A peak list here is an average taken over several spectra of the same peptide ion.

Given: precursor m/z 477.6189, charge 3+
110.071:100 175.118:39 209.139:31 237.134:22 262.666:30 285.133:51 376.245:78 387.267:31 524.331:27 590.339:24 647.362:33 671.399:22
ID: (+304.21)-AVDGIFHVLR (prob. 0.99)
Matched intensity: 100%; Bond coverage: 7 of 9; Protein match: Obg-like ATPase 1 (YchF1, Q9SA73); Protein positions: 118-127; Stretches of unproven order: V2-D3, V8-L9
Peak identities:
mz,ion
175.12,y1 +R
387.27,y3 +VL
524.33,y4 +H
262.67,y4 2+
671.40,y5 +F
376.25,b1 +(+304.21)-A
590.34,b3 +VD
647.36,b4 +G
209.14,int(HV-CO)
237.13,int(HV)
285.13,int(FH)
110.07,imm. H

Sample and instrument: The specimen is from Arabidopsis thaliana. Peptide fragmentation: HCD.